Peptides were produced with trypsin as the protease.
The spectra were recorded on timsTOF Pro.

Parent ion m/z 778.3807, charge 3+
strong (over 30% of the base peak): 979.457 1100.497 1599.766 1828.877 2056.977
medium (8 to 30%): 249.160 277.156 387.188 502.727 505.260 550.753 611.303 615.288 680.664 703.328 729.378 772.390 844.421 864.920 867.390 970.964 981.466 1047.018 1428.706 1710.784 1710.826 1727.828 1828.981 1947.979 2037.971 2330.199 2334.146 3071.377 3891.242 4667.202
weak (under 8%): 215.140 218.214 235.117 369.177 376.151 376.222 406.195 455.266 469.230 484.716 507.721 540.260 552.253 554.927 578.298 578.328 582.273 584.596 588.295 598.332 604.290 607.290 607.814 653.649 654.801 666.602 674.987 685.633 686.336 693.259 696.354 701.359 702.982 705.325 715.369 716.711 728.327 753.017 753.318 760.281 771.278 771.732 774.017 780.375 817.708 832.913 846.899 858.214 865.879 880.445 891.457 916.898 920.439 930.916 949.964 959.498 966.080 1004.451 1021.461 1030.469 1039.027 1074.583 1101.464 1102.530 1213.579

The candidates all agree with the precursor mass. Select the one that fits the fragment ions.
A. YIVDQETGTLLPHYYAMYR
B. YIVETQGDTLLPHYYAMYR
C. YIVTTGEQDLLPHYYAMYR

Answer: B, YIVETQGDTLLPHYYAMYR.

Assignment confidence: high
Peak labels: y3 at 469.230, y3++ at 235.117, y4 at 540.260, y5 at 703.328, y8 at 1100.497, y8++ at 550.753, y9 at 1213.579, y9++ at 607.290, y13 at 1599.766, y14 at 1727.828, y15 at 1828.877, y16++ at 979.457, y17 at 2056.977, y17+++ at 686.336, b2 at 277.156, b3 at 376.222, b4 at 505.260, y14-NH3 at 1710.784, y16-NH3++ at 970.964, b5-H2O at 588.295, b10-H2O at 1102.530, a2 at 249.160, precursor-H2O+++ at 772.390, int. TL at 215.140, int. GDTL at 387.188